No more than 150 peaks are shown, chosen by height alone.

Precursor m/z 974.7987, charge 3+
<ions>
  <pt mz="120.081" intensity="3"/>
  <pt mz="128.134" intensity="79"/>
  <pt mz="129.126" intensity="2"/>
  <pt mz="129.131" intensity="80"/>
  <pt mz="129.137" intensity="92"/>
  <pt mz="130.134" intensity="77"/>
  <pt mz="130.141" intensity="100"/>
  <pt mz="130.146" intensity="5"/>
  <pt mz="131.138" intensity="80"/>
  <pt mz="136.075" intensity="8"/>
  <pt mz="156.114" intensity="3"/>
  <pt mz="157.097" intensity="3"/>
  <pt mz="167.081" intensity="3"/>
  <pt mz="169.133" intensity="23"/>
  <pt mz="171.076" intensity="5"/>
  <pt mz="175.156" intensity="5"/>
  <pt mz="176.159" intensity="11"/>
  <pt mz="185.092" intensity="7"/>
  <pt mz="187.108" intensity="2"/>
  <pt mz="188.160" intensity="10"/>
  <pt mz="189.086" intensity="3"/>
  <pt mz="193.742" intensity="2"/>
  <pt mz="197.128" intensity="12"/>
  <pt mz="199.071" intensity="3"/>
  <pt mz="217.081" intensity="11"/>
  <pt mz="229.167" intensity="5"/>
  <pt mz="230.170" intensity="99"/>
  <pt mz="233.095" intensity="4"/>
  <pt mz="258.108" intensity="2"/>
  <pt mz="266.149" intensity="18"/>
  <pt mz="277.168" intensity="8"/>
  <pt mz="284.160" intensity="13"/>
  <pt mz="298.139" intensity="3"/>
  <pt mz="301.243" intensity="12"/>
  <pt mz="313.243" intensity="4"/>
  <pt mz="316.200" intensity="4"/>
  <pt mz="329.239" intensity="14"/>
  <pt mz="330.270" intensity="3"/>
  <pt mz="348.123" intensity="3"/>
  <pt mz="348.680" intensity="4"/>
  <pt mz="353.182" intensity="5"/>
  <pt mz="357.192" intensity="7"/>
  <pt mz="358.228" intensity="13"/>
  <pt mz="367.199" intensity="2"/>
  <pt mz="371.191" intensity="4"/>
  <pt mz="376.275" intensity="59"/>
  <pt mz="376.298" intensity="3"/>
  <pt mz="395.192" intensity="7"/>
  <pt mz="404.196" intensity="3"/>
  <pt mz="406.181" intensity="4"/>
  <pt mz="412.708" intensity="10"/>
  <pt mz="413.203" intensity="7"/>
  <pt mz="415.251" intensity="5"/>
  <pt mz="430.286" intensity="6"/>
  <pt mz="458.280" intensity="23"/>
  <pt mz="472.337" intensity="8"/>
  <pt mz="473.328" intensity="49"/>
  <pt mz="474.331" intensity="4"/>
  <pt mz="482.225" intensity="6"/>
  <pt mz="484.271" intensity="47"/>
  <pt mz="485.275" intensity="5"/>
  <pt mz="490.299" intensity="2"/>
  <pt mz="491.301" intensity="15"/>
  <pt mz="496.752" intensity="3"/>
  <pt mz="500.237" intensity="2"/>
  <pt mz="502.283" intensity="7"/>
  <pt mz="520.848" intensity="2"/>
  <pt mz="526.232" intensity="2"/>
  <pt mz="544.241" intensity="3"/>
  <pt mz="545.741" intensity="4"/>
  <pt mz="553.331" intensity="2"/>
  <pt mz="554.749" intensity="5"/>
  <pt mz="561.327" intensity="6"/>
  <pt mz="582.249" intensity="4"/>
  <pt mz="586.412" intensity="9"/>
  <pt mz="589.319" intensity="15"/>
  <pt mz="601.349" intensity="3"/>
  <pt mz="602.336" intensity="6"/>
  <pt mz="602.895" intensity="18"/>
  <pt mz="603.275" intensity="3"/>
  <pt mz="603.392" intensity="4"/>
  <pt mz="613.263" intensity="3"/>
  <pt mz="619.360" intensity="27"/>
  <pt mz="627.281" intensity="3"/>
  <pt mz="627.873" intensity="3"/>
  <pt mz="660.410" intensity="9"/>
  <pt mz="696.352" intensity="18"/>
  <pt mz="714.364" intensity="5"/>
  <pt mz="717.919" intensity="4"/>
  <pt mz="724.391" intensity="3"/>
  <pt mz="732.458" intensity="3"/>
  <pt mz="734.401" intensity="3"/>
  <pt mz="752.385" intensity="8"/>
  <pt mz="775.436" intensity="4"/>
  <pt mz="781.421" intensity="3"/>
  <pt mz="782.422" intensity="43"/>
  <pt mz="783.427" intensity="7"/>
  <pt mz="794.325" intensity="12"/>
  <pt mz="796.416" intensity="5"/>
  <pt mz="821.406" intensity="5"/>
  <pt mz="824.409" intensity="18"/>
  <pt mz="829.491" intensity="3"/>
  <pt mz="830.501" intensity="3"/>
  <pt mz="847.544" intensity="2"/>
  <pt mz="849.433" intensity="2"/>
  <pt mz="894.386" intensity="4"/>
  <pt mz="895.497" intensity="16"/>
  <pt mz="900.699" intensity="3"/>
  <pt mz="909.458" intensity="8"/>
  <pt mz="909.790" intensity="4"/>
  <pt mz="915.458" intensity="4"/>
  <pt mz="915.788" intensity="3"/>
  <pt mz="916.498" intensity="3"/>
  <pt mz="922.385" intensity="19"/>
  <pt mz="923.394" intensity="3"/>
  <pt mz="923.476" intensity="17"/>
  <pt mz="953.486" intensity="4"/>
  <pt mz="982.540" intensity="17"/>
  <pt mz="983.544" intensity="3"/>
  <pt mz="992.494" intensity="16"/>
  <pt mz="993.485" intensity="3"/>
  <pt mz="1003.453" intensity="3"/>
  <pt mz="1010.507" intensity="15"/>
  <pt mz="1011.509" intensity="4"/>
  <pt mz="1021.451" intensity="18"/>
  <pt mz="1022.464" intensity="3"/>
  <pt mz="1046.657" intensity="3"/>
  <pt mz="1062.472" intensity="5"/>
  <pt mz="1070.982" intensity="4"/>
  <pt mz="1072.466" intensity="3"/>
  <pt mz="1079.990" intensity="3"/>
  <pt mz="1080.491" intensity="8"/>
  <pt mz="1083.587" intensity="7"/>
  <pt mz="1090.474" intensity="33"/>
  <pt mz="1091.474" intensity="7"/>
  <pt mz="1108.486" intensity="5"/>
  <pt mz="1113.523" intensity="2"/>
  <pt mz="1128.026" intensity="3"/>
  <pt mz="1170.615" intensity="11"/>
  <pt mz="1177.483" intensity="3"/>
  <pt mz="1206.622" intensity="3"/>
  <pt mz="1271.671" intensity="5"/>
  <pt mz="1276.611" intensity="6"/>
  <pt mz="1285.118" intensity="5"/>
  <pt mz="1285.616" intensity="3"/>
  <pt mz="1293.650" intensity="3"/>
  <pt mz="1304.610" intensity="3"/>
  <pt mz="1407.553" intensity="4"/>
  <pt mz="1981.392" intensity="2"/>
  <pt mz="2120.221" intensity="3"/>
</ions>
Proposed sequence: (tmt)-QGS(ph)PDQVSPVSEMTSTSLYQDK(tmt) (99%)
Modifications: a TMT 6/10/11-plex tag on the N-terminus, phosphorylation on S3 and a TMT 6/10/11-plex tag on K22 | Molecular formula: C115[13C]8H199N28[15N]2O47PS | Intensity explained: 73% | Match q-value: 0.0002 | Organism: Homo sapiens | Order not shown by the fragments: P4-D5, P9-V10, S11-M13
Explained peaks: 376.275 -> y1 | 491.301 -> y2 | 619.360 -> y3 | 782.422 -> y4 | 895.497 -> y5 | 982.540 -> y6 | 1083.587 -> y7 | 1170.615 -> y8 | 1271.671 -> y9 | 358.228 -> b1 | 415.251 -> b2 | 582.249 -> b3 | 794.325 -> b5 | 922.385 -> b6 | 1021.451 -> b7 | 1108.486 -> b8 | 1304.610 -> b10 | 601.349 -> y3-H2O | 602.336 -> y3-NH3 | 992.494 -> y16-NH3++ | 484.271 -> b3-H3PO4 | 696.352 -> b5-H3PO4 | 824.409 -> b6-H3PO4 | 923.476 -> b7-H3PO4 | 1003.453 -> b7-H2O | 1010.507 -> b8-H3PO4 | 1090.474 -> b8-H2O | 1206.622 -> b10-H3PO4 | 1293.650 -> b11-H3PO4 | 894.386 -> a6 | 1080.491 -> a8 | 1276.611 -> a10 | 157.097 -> SP-CO internal | 167.081 -> SP-H2O internal | 169.133 -> PV-CO internal | 171.076 -> TS-H2O internal | 185.092 -> SP internal | 187.108 -> VS internal | 189.086 -> TS internal | 197.128 -> PV internal | 199.071 -> SE-H2O internal | 217.081 -> SE internal | 233.095 -> MT internal | 266.149 -> VSP-H2O internal | 284.160 -> VSP internal | 348.123 -> SEM internal | 371.191 -> SPVS internal | 413.203 -> PVSE internal | 544.241 -> PVSEM internal | 136.075 -> imm(Y) | 230.170 -> cleaved tag | 128.134 -> reporter | 129.126 -> reporter | 129.131 -> reporter | 129.137 -> reporter | 130.134 -> reporter | 130.141 -> reporter | 130.146 -> reporter | 131.138 -> reporter | 485.275 -> b3-H3PO4 iso1 | 783.427 -> y4 iso1 | 923.394 -> b6 iso1 | 983.544 -> y6 iso1 | 1011.509 -> b8-H3PO4 iso1 | 1091.474 -> b8-H2O iso1

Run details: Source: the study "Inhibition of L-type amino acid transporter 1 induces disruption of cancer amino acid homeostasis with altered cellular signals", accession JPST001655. Species sampled: Homo sapiens. Sample details: material: biliary tract cancer cells; strain: KKU-100; time: 30 min; extract: Fe(III)-IMAC phosphopeptide enrichment. The protease here was trypsin. The peptides were measured on Q Exactive.